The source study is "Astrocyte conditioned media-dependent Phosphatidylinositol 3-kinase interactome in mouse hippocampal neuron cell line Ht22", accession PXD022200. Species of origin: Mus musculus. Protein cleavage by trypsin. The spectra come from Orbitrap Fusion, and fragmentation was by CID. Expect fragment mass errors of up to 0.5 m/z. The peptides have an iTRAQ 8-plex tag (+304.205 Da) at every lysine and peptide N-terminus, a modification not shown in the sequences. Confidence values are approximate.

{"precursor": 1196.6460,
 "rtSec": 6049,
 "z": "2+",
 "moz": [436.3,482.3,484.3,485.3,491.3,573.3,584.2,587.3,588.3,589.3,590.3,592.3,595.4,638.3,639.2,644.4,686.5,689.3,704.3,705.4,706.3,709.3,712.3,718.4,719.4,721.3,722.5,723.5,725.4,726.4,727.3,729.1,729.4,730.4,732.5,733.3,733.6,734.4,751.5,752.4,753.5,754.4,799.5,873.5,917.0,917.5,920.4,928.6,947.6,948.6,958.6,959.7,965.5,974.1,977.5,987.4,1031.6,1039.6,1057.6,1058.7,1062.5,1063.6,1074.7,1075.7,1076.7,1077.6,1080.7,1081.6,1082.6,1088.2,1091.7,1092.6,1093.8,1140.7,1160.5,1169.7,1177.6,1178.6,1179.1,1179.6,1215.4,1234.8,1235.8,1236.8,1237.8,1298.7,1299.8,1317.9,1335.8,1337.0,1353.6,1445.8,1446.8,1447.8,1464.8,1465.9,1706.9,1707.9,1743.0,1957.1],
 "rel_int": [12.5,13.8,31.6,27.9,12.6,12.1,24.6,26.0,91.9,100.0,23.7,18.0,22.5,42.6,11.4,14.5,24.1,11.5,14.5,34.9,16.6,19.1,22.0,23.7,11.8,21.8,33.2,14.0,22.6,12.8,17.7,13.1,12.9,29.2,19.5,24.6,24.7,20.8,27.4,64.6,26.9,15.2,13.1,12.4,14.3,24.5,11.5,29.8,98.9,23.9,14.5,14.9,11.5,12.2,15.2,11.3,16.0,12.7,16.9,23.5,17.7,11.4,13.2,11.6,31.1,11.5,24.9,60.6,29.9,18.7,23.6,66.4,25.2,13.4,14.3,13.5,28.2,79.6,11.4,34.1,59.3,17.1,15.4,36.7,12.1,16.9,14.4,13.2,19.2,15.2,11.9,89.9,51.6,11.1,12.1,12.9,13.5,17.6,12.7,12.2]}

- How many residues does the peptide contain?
  16 residues long.

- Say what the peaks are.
  y_6 = 947.6, y_7 +E = 1076.7, y_9 +SA = 1234.8, y_10 +T = 1335.8, y_11 +E = 1464.8, y_13 +LE = 1706.9, y_15 +HI = 1957.1, b_1 +M = 436.3, b_2 +H = 573.3, b_3 +I = 686.5, b_4 +L = 799.5, b_5 +E = 928.6, b_6 +E = 1057.6, b_10 = 1445.8, b_13 +PSL = 1743.0, y_7-H2O = 1058.7, b_6-H2O = 1039.6, b_7-H2O = 1140.7, b_9-H2O = 1298.7, y_6 M+1 = 948.6, y_7 M+1 = 1077.6, y_9 M+1 = 1235.8, b_9-H2O M+1 = 1299.8, b_10 M+1 = 1446.8, y_11 M+1 = 1465.9, y_13 M+1 = 1707.9

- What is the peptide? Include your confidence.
  MHILEETSAEPSLQAK
Confidence: 0.99

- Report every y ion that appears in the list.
  y6, y7, y9, y10, y11, y13 and y15.

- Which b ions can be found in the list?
  b1, b2, b3, b4, b5, b6, b10 and b13.

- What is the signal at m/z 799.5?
  m/z 799.5 is assigned as b_4, that is, the first 4 residues (MHIL), charge 1+.